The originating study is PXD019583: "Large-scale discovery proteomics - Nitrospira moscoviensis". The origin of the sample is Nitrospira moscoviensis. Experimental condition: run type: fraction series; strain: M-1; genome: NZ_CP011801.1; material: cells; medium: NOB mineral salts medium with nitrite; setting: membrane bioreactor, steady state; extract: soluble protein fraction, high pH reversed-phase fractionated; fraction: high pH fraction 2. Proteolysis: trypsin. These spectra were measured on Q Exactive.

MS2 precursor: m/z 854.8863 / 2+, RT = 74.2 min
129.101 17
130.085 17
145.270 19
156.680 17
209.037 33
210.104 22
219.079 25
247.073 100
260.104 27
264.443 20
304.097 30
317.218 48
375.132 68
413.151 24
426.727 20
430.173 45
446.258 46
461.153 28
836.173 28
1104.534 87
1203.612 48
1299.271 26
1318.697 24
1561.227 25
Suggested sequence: GAMDMVTDDEVVEGIK
Probability correct: 0.90
Close rivals: none found
Mods: none; Formula: C70H117N17O28S2; Monoisotopic mass: 1707.7695 Da; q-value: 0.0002; Protein match: Threonine synthase (thrC, A0A0K2GD70); Residues: 319-334; Taxon: Nitrospira moscoviensis; Observed mass: 1707.758 Da; Residues the ladder does not order: G1-M3, T7-V12, G14-K16
Matched peaks: 129.101 is y1-H2O; 130.085 is y1-NH3; 219.079 is internal MD-CO; 247.073 is internal MD; 260.104 is b3; 317.218 is y3; 375.132 is b4; 446.258 is y4; 461.153 is internal TDDE; 1104.534 is y10; 1203.612 is y11